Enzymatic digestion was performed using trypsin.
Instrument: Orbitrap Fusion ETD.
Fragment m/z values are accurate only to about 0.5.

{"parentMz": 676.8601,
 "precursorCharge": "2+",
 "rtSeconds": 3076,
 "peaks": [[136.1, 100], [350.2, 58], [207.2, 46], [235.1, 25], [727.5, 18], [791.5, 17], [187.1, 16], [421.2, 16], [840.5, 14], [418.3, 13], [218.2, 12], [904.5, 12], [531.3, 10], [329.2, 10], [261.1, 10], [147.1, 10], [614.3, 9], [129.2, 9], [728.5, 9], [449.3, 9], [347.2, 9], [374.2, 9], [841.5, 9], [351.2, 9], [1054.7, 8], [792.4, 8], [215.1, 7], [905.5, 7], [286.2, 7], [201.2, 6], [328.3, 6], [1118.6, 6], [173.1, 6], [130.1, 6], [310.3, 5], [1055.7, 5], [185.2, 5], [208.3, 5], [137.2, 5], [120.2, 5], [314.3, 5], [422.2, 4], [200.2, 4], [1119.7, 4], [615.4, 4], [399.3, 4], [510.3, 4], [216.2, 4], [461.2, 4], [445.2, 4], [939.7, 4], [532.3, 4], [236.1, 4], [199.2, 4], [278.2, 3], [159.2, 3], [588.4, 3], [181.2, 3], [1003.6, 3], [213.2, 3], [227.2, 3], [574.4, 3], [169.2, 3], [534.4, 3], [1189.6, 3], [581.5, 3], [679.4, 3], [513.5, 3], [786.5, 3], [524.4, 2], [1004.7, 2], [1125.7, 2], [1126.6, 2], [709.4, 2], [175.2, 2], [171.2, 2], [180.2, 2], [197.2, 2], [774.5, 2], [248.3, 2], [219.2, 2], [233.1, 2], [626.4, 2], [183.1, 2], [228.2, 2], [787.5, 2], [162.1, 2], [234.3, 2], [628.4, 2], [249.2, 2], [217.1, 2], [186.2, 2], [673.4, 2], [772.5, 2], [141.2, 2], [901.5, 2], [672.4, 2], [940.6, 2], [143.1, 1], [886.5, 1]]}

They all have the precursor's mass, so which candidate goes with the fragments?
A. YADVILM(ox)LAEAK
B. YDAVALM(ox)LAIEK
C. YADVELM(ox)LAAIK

A, peptide YADVILM(ox)LAEAK. How many b and y ions match? 13 for A, 6 for B and 8 for C.

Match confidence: high
Annotation: y1 (147.1) | y2 (218.2) | y3 (347.2) | y4 (418.3) | y5 (531.3) | y7 (791.5) | y8 (904.5) | y9 (1003.6) | y10 (1118.6) | b2 (235.1) | b3 (350.2) | b4 (449.3) | y2-H2O (200.2) | y2-NH3 (201.2) | y3-H2O (329.2) | y7-NH3 (774.5) | y8-H2O (886.5) | a2 (207.2) | a4 (421.2) | a5 (534.4) | b3 iso1 (351.2) | y5 iso1 (532.3) | y7 iso1 (792.4) | y8 iso1 (905.5) | y9 iso1 (1004.7) | y10 iso1 (1119.7)